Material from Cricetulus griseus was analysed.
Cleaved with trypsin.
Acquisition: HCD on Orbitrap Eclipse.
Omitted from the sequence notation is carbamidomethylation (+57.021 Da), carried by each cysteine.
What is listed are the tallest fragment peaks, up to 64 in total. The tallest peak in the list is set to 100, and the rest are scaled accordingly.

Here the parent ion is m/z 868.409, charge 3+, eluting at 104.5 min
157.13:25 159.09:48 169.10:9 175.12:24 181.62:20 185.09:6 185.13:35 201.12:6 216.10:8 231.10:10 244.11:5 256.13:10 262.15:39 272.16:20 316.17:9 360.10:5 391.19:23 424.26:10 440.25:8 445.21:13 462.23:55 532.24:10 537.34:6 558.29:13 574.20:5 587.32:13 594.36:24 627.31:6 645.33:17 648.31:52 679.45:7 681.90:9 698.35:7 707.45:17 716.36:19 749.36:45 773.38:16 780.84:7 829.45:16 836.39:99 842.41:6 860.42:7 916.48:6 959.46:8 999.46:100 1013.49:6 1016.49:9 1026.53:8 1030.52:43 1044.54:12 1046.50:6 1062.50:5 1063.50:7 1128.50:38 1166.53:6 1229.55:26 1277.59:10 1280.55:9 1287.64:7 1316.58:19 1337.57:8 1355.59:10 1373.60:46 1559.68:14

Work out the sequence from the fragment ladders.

Charge 3+ and m/z 868.409 put the neutral mass of the precursor at 2602.205 Da.

y ladder from the C-terminus, baseline water + proton = 19.018:
y1 175.12: +156.10 = R
y2 262.15: +87.03 = S
y3 391.19: +129.04 = E
y4 462.23: +71.04 = A
y5 648.31: +186.08 = W
y6 749.36: +101.05 = T
y7 836.39: +87.03 = S
y8 999.46: +163.07 = Y
y9 1128.50: +129.04 = E
y10 1229.55: +101.05 = T
y11 1316.58: +87.03 = S
y12 1373.60: +57.02 = G
y13 1559.68: +186.08 = W
Intact peptide (MH+) less the final y ion: 1043.53 = an open gap

b series, read from the N-terminus, starting from a proton (1.007):
b2 185.13: +184.12 = a gap, perhaps A + L/I
b3 272.16: +87.03 = S
b5 440.25: +168.09 = a gap, perhaps A + P
b6 587.32: +147.07 = F
b7 716.36: +129.04 = E
b8 829.45: +113.09 = L/I
b9 916.48: +87.03 = S
b10 1044.54: +128.06 = Q
b12 1287.64: +243.10 = a gap, perhaps D + Q, or E + N, or G + W

These steps get as far as <184.12>S<168.09>FELSQWGSTEYSTWAESR, leaving the gaps open. Leu and Ile weigh the same, so both are written L.

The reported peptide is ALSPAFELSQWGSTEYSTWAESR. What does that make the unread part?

AL weighs 184.121, for the gap of 184.12.
PA weighs 168.090, for the gap of 168.09.
Its calculated mass is 2602.198 Da, and the precursor gives 2602.205.

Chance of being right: 0.99
Identified fragments: 157.13 is a2; 159.09 is immonium W; 169.10 is PA internal; 175.12 is y1; 185.09 is SP internal; 185.13 is b2; 201.12 is LS internal; 216.10 is SQ internal; 231.10 is TE internal; 244.11 is WG internal; 256.13 is SPA internal; 262.15 is y2; 272.16 is b3; 316.17 is PAF internal; 391.19 is y3; 440.25 is b5; 445.21 is y4-NH3; 462.23 is y4; 558.29 is PAFEL internal; 587.32 is b6; 645.33 is PAFELS internal; 648.31 is y5; 698.35 is b7-H2O; 716.36 is b7; 749.36 is y6; 829.45 is b8; 836.39 is y7; 916.48 is b9; 999.46 is y8; 1026.53 is b10-H2O; 1044.54 is b10; 1128.50 is y9; 1166.53 is y20²⁺; 1229.55 is y10; 1287.64 is b12; 1316.58 is y11; 1355.59 is y12-H2O; 1373.60 is y12; 1559.68 is y13